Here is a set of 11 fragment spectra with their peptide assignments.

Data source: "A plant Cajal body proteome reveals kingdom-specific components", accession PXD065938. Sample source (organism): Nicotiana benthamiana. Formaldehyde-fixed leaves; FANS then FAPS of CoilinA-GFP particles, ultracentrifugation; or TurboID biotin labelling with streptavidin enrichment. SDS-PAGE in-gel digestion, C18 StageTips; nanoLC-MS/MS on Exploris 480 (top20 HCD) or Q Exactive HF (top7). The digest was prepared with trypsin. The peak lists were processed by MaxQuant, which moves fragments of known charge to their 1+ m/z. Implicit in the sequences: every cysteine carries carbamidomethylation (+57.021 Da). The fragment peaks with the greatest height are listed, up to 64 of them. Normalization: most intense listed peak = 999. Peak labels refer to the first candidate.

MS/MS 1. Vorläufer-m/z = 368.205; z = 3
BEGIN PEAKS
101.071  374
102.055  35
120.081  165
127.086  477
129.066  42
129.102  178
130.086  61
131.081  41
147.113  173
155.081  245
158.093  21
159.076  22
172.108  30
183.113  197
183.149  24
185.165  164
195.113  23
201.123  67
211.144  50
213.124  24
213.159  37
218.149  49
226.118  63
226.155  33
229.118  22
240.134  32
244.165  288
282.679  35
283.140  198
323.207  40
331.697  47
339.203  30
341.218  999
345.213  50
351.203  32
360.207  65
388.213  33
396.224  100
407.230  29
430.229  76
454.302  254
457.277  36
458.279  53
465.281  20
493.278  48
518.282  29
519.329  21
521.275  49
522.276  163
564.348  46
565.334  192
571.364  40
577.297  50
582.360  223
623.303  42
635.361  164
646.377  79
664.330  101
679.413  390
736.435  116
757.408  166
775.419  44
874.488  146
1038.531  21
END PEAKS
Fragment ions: 147.113 y1 +K, 518.282 y4 +EIE, 646.377 y5 +K, 775.419 y6 +E, 388.213 y6^2, 874.488 y7 +V, 229.118 b2 +EV, 129.102 y1-18, 130.086 y1-17, 757.408 y6-18, 102.055 a1, 201.123 a2
Best match: EVVEKEIEK
Confidence: 90%
Theoretical neutral mass: 1101.5918 Da

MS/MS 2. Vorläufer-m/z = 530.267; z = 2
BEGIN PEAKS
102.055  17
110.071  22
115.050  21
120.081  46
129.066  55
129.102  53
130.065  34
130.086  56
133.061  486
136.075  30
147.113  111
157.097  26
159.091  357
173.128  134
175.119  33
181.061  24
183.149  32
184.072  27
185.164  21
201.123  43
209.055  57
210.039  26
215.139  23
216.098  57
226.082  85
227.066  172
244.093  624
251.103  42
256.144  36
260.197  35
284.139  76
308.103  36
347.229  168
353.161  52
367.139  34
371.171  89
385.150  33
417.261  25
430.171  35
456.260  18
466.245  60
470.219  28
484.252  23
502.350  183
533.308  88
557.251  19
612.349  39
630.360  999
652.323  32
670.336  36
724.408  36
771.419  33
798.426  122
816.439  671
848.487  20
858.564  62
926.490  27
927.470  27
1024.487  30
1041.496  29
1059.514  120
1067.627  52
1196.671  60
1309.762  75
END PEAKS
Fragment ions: 147.113 y1 +K, 260.197 y2 +I, 347.229 y3 +S, 533.308 y4 +W, 630.360 y5 +P, 816.439 y6 +W, 244.093 b2 +DQ, 430.171 b3 +W, 129.102 y1-18, 130.086 y1-17, 612.349 y5-18, 798.426 y6-18, 926.490 y7-18, 927.470 y7-17, 226.082 b2-18, 227.066 b2-17, 216.098 a2, 173.128 internal SI-28, 201.123 internal SI, 256.144 internal WP-28, 284.139 internal WP, 353.161 internal PWS-18, 371.171 internal PWS, 470.219 internal WPW, 484.252 internal PWSI, 557.251 internal WPWS, 159.091 imm(W)
Best match: DQWPWSIK
Confidence: 99%
Theoretical neutral mass: 1058.5185 Da

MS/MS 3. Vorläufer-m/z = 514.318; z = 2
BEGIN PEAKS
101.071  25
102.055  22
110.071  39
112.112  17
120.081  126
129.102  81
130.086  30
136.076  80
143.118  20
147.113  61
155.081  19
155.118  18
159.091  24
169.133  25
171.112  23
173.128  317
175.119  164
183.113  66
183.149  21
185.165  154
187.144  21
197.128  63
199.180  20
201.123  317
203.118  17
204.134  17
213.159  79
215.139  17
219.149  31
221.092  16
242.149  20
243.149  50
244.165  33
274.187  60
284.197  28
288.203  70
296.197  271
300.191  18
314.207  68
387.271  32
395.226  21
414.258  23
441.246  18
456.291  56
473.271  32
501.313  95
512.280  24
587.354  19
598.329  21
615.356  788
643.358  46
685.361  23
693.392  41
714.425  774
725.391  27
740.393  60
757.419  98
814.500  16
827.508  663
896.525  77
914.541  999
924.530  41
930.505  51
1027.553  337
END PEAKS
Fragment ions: 175.119 y1 +R, 274.187 y2 +V, 387.271 y3 +I, 501.313 y4 +N, 615.356 y5 +N, 714.425 y6 +V, 827.508 y7 +L, 414.258 y7^2, 914.541 y8 +S, 201.123 b2 +IS, 314.207 b3 +L, 598.329 y5-17, 896.525 y8-18, 183.113 b2-18, 296.197 b3-18, 173.128 a2, 185.165 internal LV-28, 213.159 internal LV, 300.191 internal SLV, 441.246 internal LVNN
Best match: ISLVNNIVR
Confidence: 99%
Theoretical neutral mass: 1026.6186 Da

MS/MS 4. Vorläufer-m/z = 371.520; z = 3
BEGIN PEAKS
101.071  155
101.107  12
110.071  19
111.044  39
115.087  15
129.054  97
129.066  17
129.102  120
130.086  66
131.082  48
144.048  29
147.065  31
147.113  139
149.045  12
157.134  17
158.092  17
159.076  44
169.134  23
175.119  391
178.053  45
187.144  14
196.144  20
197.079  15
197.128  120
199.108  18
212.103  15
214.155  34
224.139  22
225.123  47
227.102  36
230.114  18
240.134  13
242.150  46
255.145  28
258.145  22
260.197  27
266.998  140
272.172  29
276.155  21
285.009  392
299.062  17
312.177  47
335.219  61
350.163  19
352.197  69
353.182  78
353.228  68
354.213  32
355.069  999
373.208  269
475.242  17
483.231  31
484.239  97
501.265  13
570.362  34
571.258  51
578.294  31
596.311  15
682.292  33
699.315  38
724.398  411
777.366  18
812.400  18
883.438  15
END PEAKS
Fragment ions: 175.119 y1 +R, 312.177 y2 +H, 571.258 y5 +GSD, 699.315 y6 +Q, 350.163 y6^2, 812.400 y7 +L, 883.438 y8 +A, 159.076 b2 +AS, 230.114 b3 +A, 158.092 y1-17, 682.292 y6-17, 212.103 b3-18, 131.082 a2, 101.071 imm(Q), 110.071 imm(H)
Best match: ASAALQGSDHR
Confidence: 99%
Theoretical neutral mass: 1111.5370 Da

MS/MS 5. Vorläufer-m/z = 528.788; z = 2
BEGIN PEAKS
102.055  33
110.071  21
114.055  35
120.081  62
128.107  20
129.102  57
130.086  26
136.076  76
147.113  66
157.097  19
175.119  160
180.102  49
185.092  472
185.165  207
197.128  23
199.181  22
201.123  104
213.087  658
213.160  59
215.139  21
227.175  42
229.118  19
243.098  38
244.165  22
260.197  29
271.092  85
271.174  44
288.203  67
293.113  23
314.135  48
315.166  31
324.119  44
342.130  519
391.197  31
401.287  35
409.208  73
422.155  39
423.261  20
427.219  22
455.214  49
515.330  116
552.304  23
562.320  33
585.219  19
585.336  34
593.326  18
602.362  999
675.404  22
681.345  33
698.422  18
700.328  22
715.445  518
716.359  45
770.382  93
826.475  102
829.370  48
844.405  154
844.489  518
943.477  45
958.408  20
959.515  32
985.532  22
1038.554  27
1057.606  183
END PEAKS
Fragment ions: 175.119 y1 +R, 288.203 y2 +L, 401.287 y3 +I, 515.330 y4 +N, 602.362 y5 +S, 229.118 b2 +DL, 455.214 b4 +EP, 271.174 y2-17, 585.336 y5-17, 201.123 a2, 427.219 a4, 314.135 internal EPS, 315.166 internal SNI, 102.055 imm(E)
Best match: DLEPSNILR
Confidence: 90%
Theoretical neutral mass: 1055.5611 Da

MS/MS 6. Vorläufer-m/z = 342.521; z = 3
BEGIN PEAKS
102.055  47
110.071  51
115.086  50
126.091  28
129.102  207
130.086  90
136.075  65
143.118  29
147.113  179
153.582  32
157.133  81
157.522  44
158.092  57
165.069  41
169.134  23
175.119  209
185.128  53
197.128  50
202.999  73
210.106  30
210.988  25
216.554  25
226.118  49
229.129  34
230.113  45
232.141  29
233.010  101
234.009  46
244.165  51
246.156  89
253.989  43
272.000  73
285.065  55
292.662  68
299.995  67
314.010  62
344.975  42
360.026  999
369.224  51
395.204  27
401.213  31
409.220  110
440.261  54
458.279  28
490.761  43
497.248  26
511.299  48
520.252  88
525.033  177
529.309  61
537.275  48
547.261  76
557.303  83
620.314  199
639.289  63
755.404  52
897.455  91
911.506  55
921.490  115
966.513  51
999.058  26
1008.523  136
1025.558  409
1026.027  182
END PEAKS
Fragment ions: 147.113 y1 +K, 244.165 y2 +P, 529.309 y4 +ER, 755.404 y6 +PE, 911.506 y7 +R, 497.248 b4, 129.102 y1-18, 130.086 y1-17, 511.299 y4-18, 102.055 imm(E)
Best match: NRPEERPK
Confidence: 90%
Theoretical neutral mass: 1024.5414 Da

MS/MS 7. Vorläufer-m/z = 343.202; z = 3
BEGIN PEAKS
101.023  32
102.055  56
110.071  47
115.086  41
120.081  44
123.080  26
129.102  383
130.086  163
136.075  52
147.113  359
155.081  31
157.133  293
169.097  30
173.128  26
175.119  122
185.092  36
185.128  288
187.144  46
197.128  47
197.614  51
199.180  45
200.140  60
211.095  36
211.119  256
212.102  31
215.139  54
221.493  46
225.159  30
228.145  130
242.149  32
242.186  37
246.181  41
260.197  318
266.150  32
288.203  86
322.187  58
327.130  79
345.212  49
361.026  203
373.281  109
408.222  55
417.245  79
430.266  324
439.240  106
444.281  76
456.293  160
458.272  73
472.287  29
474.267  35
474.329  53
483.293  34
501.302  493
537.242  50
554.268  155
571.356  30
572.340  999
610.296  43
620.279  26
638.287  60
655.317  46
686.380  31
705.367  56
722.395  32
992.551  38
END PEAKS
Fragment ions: 147.113 y1 +K, 260.197 y2 +L, 373.281 y3 +I, 187.144 y3^2, 474.329 y4 +T, 228.145 b2 +AR, 439.240 b4 +PN, 554.268 b5 +D, 655.317 b6 +T, 129.102 y1-18, 130.086 y1-17, 242.186 y2-18, 211.119 b2-17, 537.242 b5-17, 638.287 b6-17, 197.128 internal TI-18, 212.102 internal PN, 215.139 internal TI, 327.130 internal PND
Best match: ARPNDTILK
Confidence: 99%
Theoretical neutral mass: 1026.5822 Da

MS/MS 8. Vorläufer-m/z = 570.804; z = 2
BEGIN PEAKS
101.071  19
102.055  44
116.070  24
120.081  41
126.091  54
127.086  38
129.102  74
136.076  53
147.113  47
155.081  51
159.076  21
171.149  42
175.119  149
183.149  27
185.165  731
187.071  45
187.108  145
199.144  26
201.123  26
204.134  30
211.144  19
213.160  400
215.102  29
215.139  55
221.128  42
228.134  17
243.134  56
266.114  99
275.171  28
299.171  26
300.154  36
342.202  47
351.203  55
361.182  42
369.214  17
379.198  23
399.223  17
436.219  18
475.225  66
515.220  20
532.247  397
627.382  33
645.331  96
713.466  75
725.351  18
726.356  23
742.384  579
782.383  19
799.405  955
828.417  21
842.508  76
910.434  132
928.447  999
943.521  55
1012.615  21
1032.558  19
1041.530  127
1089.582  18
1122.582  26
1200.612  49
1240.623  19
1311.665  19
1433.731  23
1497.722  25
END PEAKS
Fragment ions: 175.119 y1 +R, 361.182 y3 +AD, 475.225 y4 +N, 532.247 y5 +G, 645.331 y6 +L, 742.384 y7 +P, 799.405 y8 +G, 928.447 y9 +E, 1041.530 y10 +L, 213.160 b2 +VL, 342.202 b3 +E, 399.223 b4 +G, 515.220 y5-17, 725.351 y7-17, 782.383 y8-17, 910.434 y9-18, 185.165 a2, 127.086 internal GP-28, 155.081 internal GP, 159.076 internal EG-28, 183.149 internal PL-28, 187.071 internal EG, 211.144 internal PL, 215.139 internal LE-28, 243.134 internal LE, 300.154 internal LEG, 102.055 imm(E)
Best match: VLEGPLGNADR
Confidence: 99%
Theoretical neutral mass: 1139.5935 Da

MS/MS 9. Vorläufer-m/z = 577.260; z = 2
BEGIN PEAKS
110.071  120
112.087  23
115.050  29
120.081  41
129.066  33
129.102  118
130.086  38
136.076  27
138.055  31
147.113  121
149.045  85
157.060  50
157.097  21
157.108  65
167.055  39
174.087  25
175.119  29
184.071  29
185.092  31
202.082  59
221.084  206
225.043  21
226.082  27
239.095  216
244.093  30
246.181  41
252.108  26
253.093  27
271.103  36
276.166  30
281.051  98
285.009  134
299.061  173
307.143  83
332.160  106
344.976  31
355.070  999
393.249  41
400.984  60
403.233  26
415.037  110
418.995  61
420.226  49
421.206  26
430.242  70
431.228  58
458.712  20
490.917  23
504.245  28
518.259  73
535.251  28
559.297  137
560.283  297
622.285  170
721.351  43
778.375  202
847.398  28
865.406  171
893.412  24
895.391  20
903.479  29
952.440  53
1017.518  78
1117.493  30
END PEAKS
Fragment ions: 147.113 y1 +K, 307.143 y2 +C, 420.226 y3 +I, 535.251 y4 +D, 622.285 y5 +S, 721.351 y6 +V, 778.375 y7 +G, 865.406 y8 +S, 952.440 y9 +S, 115.050 b2 +GG, 202.082 b3 +S, 129.102 y1-18, 130.086 y1-17, 847.398 y8-18, 184.071 b3-18, 271.103 b4-18, 174.087 a3
Best match: GGSSSGVSDICK
Confidence: 99%
Theoretical neutral mass: 1152.5081 Da

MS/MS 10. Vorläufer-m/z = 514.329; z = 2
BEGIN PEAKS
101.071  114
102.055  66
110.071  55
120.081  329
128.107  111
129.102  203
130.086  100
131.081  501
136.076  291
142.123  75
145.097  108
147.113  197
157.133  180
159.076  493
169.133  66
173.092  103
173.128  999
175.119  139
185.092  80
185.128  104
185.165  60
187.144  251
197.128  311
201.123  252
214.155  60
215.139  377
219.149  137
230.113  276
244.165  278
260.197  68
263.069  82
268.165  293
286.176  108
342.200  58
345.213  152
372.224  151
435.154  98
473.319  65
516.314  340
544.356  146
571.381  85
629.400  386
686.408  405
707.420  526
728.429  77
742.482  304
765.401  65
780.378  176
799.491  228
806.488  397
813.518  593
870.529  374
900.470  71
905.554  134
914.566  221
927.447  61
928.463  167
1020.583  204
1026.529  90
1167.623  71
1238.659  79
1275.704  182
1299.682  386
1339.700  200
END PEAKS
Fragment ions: 147.113 y1 +K, 260.197 y2 +L, 516.314 y5 +GQA, 629.400 y6 +I, 742.482 y7 +L, 813.518 y8 +A, 914.566 y9 +T, 215.139 b2 +LT, 286.176 b3 +A, 129.102 y1-18, 130.086 y1-17, 197.128 b2-18, 268.165 b3-18, 187.144 a2, 101.071 imm(Q)
Best match: LTALIGQALK
Confidence: 99%
Theoretical neutral mass: 1026.6437 Da

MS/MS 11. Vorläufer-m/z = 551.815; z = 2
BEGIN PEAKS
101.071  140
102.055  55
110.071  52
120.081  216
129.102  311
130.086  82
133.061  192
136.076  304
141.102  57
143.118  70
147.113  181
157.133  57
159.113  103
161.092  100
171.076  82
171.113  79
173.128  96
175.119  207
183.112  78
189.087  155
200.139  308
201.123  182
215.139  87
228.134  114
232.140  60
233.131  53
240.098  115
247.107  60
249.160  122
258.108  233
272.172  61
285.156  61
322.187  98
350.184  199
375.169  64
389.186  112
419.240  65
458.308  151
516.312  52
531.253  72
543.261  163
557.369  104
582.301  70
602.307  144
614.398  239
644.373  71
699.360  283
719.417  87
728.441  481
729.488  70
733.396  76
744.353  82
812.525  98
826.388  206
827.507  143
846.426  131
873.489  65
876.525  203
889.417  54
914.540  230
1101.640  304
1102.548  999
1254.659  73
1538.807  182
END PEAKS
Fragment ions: 175.119 y1 +R, 232.140 y2 +G, 458.308 y4 +LL, 614.398 y6 +GV, 728.441 y7 +N, 827.507 y8 +V, 914.540 y9 +S, 189.087 b2 +TS, 171.076 b2-18, 258.108 b3-18, 161.092 a2
Best match: TSSVNGVLLGR
Confidence: 99%
Theoretical neutral mass: 1101.6142 Da